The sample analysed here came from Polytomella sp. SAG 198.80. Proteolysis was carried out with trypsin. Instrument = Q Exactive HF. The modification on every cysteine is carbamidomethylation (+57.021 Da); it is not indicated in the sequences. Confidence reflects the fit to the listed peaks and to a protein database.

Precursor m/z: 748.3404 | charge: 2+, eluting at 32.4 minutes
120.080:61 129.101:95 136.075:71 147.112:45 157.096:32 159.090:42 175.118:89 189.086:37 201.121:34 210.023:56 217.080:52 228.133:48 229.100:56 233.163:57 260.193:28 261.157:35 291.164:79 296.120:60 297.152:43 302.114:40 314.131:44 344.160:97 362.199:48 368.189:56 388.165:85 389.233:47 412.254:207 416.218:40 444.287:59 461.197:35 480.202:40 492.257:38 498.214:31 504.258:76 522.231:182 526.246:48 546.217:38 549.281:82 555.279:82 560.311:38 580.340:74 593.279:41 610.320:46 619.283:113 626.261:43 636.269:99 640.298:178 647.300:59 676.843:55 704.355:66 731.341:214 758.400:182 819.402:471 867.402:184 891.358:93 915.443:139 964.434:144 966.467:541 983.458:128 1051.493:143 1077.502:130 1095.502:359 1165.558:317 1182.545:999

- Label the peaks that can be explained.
  120.080 = immonium F, 129.101 = y_1-H2O, 147.112 = y_1, 189.086 = a_2, 201.121 = int SI, 217.080 = b_2, 296.120 = b_3-H2O, 314.131 = b_3, 389.233 = y_3, 461.197 = int PSEF, 504.258 = y_4, 619.283 = y_5, 640.298 = y_11^2, 819.402 = y_7, 966.467 = y_8, 1077.502 = y_9-H2O, 1095.502 = y_9, 1182.545 = y_10

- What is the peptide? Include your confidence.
  SEPSEFSIDDLEK [0.99]

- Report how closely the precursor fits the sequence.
  Computed m/z 748.3436, giving -4.2 ppm error.

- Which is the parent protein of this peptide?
  EVE domain-containing protein (PPAR00522_LOCUS19699, A0A7S0VGA9, Polytomella parva), residues 34 to 46.